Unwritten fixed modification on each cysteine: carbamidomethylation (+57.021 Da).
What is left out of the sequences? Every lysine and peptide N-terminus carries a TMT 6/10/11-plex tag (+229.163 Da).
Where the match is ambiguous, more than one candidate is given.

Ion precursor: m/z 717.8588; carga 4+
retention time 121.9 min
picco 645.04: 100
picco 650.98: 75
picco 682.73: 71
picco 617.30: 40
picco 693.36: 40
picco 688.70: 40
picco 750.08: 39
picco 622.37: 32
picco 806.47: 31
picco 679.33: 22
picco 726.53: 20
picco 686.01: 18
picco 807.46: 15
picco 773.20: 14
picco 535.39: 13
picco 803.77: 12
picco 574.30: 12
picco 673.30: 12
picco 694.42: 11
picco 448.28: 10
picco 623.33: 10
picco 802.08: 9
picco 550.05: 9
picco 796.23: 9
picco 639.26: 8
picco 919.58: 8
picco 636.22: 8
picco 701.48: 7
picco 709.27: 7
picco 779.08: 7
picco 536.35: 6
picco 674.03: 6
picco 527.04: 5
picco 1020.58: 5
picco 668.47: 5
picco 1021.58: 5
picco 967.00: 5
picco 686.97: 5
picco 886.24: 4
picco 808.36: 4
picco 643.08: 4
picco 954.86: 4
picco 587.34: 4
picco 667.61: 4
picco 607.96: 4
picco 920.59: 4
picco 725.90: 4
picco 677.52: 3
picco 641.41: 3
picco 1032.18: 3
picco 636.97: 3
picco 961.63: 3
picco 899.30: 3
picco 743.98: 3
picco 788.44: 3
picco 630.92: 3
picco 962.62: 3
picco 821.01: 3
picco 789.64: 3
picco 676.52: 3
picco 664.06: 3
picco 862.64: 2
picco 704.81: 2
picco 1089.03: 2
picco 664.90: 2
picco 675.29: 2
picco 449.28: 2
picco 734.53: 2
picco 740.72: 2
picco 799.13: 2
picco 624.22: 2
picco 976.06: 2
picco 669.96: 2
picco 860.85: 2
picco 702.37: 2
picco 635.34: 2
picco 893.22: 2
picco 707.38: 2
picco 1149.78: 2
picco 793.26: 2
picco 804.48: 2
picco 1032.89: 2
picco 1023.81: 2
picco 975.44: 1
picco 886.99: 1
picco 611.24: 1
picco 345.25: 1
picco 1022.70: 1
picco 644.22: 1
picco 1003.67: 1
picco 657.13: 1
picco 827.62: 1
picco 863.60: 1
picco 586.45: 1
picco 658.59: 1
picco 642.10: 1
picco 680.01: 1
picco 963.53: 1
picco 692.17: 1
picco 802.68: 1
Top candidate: DEIFQVHWSPHNETILASSGTDR (0.99)
Formula: C123[13C]4H191N34[15N]O41; Mass error: +0.7 ppm; Share of listed intensity explained: 43%; Bonds covered: 14 of 22; Protein match: Histone-binding protein RBBP7 (RBBP7, Q16576)
Peak annotations:
448.28,y4
535.39,y5
622.37,y6
693.36,y7
806.47,y8
919.58,y9
1020.58,y10
587.34,b3
734.53,b4
862.64,b5
961.63,b6
550.05,b7²⁺
803.77,b11²⁺
574.30,b12³⁺
617.30,b13³⁺
650.98,b14³⁺
1032.18,b15²⁺
688.70,b15³⁺
788.44,y8-H2O
449.28,y4 M+1
623.33,y6 M+1
694.42,y7 M+1
807.46,y8 M+1
863.60,b5 M+1
920.59,y9 M+1

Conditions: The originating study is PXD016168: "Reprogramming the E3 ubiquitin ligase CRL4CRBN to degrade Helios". The sample under study is from Homo sapiens. Recorded for this sample: run type: fraction series; strain: Jurkat; material: cells; health: T-cell acute lymphoblastic leukemia cell line; time: 4 hours; tmt channels: vehicle (DMSO) x3, ALV1 1 µM, ALV2 1 µM; fraction: 18. Enzyme: trypsin. Data were collected with CID fragmentation on Orbitrap Fusion Lumos. The fragment scans are low resolution (about ±0.5 m/z).